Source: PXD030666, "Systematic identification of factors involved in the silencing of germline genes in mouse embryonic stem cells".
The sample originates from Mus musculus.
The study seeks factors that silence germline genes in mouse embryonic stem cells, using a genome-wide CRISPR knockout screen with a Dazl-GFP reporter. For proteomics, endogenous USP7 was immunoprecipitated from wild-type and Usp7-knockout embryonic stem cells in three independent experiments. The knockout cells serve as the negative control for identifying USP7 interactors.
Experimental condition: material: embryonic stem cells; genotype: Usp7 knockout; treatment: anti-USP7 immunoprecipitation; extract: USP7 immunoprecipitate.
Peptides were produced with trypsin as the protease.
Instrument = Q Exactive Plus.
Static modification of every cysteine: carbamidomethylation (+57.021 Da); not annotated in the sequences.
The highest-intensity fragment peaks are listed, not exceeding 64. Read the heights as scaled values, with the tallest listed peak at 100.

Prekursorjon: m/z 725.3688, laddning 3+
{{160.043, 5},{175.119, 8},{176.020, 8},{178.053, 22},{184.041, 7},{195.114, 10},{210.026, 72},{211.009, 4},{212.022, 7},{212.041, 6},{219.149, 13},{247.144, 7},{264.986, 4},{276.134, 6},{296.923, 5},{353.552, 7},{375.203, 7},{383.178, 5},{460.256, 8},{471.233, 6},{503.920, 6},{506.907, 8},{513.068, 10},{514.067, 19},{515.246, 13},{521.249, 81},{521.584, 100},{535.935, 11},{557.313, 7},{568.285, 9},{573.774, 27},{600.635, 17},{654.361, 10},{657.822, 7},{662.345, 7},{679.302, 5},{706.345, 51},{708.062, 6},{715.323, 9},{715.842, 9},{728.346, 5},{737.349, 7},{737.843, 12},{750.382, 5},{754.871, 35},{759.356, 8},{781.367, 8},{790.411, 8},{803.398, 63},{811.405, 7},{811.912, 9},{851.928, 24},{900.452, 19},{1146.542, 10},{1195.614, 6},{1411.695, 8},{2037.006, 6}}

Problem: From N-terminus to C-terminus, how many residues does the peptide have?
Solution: Peptide length = 21 residues.

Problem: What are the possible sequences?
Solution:
1) VFQPPPPPPAPSGDGATEKER 0.99

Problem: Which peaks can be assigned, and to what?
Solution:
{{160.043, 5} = ?,{175.119, 8} = y1,{176.020, 8} = ?,{178.053, 22} = ?,{184.041, 7} = ?,{195.114, 10} = ?,{210.026, 72} = ?,{211.009, 4} = ?,{212.022, 7} = ?,{212.041, 6} = ?,{219.149, 13} = a2,{247.144, 7} = b2,{264.986, 4} = ?,{276.134, 6} = ?,{296.923, 5} = ?,{353.552, 7} = ?,{375.203, 7} = b3,{383.178, 5} = ?,{460.256, 8} = int. PPPPA,{471.233, 6} = ?,{503.920, 6} = ?,{506.907, 8} = ?,{513.068, 10} = ?,{514.067, 19} = ?,{515.246, 13} = ?,{521.249, 81} = ?,{521.584, 100} = ?,{535.935, 11} = ?,{557.313, 7} = int. PPPPPA,{568.285, 9} = ?,{573.774, 27} = y11++,{600.635, 17} = y18+++,{654.361, 10} = ?,{657.822, 7} = y13++,{662.345, 7} = y5,{679.302, 5} = ?,{706.345, 51} = y14++,{708.062, 6} = ?,{715.323, 9} = ?,{715.842, 9} = ?,{728.346, 5} = ?,{737.349, 7} = ?,{737.843, 12} = ?,{750.382, 5} = ?,{754.871, 35} = y15++,{759.356, 8} = ?,{781.367, 8} = ?,{790.411, 8} = y7,{803.398, 63} = y16++,{811.405, 7} = ?,{811.912, 9} = ?,{851.928, 24} = y17++,{900.452, 19} = y18++,{1146.542, 10} = y11,{1195.614, 6} = b12-NH3,{1411.695, 8} = y14,{2037.006, 6} = ?}